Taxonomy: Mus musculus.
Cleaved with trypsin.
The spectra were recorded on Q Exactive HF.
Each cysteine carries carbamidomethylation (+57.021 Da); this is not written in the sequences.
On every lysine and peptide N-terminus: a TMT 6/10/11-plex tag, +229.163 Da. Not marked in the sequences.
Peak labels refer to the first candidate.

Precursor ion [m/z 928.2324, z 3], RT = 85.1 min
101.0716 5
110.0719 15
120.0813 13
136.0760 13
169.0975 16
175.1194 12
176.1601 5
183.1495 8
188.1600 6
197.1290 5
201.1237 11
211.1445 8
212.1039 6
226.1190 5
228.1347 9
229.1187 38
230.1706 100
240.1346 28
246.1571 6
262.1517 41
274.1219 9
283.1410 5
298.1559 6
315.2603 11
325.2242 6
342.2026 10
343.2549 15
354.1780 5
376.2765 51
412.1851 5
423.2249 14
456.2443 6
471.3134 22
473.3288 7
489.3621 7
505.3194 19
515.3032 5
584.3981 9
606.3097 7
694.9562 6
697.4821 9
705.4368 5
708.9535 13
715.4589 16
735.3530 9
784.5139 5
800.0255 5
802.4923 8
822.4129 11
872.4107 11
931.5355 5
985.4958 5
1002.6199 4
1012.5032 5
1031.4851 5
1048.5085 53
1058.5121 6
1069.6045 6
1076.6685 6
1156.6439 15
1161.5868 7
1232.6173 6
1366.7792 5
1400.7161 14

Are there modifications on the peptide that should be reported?
The answer is no.

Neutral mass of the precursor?
The calculation (m/z − 1.00728) × 3 returns 2781.675 Da.

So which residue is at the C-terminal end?
Lysine, symbol K.

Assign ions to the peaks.
  101.0716 imm Q
  120.0813 imm F
  230.1706 tag ion
  315.2603 a1+
  343.2549 b1+
  376.2765 y1+
  471.3134 b2+
  505.3194 y2+
  584.3981 b3+
  697.4821 b4+
  708.9535 b9++
  715.4589 y4+
  784.5139 b5+
  802.4923 y5+
  931.5355 y6+
  1002.6199 b7+
  1156.6439 y8+
  1366.7792 y10+

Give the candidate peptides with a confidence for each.
IQILSFAGKPLPQESPIEK, probability 99%

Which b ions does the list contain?
b1, b2, b3, b4, b5, b7 and b9.